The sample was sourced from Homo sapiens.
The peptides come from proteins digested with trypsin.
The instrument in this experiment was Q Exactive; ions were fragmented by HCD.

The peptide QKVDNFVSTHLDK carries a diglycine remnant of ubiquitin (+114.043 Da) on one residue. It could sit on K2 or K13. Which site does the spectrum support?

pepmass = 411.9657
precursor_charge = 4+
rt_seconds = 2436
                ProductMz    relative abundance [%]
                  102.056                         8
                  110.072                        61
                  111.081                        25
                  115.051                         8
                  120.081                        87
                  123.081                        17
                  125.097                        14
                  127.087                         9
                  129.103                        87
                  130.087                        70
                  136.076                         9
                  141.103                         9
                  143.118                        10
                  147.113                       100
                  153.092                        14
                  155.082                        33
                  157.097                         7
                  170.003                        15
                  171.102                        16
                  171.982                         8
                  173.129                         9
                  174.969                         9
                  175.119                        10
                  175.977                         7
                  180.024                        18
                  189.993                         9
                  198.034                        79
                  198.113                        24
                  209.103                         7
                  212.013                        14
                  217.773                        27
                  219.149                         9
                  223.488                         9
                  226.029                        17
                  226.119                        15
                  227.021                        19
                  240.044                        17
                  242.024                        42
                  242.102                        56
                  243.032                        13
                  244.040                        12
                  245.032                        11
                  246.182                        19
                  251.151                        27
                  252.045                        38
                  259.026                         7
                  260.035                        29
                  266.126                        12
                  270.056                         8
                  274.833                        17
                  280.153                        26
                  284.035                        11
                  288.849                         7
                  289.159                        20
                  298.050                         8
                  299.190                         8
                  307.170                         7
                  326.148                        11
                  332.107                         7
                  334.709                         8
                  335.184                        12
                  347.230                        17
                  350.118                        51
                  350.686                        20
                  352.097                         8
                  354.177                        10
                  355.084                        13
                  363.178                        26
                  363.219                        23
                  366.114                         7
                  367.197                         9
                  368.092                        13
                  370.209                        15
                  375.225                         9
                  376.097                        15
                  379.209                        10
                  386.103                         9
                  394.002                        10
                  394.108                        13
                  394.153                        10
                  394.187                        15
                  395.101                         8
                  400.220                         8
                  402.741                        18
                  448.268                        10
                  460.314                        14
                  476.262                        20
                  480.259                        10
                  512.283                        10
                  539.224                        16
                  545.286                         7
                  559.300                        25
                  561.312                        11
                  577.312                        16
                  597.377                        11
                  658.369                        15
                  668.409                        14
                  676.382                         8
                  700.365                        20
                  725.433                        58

The modification must be on K2, not on K13, to fit y1 at 147.113, y6^2+ at 350.686 and y6 at 700.365. QK[+114.0429]VDNFVSTHLDK, modified at K2.

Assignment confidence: very high, 99%
Interpreted peaks: 110.07 immonium H, 120.08 immonium F, 129.10 y1-18, 130.09 y1-17, 147.11 y1, 307.17 y5^2+, 326.15 internal-STH, 350.69 y6^2+, 354.18 b2-17, 375.23 y3, 400.22 y7^2+, 512.28 y4, 700.37 y6